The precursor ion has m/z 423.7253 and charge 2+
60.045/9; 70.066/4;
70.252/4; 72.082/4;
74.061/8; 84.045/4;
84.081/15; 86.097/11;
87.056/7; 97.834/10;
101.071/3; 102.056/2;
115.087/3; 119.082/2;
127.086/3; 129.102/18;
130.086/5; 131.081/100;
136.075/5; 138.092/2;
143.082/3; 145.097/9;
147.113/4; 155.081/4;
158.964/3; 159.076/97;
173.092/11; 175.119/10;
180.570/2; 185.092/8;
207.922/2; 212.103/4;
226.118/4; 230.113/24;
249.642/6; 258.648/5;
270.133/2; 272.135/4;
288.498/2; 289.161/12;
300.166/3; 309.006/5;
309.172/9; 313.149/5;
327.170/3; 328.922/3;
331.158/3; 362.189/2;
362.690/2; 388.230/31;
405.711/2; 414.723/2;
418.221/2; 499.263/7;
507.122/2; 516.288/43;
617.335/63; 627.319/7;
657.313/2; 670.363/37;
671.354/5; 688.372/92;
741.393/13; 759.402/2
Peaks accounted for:
175.119,y1 +R
289.161,y2 +N
388.230,y3 +V
516.288,y4 +Q
258.648,y4++
617.335,y5 +T
309.172,y5++
688.372,y6 +A
759.402,y7 +A
159.076,b2 +SA
230.113,b3 +A
331.158,b4 +T
272.135,y2-NH3
499.263,y4-NH3
300.166,y5-H2O++
670.363,y6-H2O
741.393,y7-H2O
212.103,b3-H2O
313.149,b4-H2O
60.045,a1
131.081,a2
414.723,p-H2O++
115.087,int. AA-CO
143.082,int. AA
145.097,int. AT-CO
155.081,int. AT-H2O
173.092,int. AT
72.082,immonium V
74.061,immonium T
84.045,immonium Q-NH3
87.056,immonium N
101.071,immonium Q
Best hit: SAATQVNR [0.99]
Chemical formula: C33H59N13O13
Theoretical neutral mass: 845.4355 Da
Precursor error: +0.6 ppm
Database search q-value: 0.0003
Source protein: Protein involved in gliding motility SprD (SAMN05444388_108159, A0A1M5RII7)
Location: 331-338
Species: Flavobacterium johnsoniae
Neutral mass: 845.436 Da
Residues the ladder does not order: none

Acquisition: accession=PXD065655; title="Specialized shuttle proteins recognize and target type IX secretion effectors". The sample derives from Flavobacterium johnsoniae. Sample details: strain: CJ1827 (streptomycin-resistant derivative of ATCC 17061); material: cell lysate; medium: Casitone Yeast Extract (CYE); extract: anti-GFP co-immunoprecipitation after DSSO cross-linking. Proteins were digested with trypsin. The spectra were recorded on Q Exactive Plus. Processing: isotope clusters collapsed and converted to charge 1; other peaks left as measured.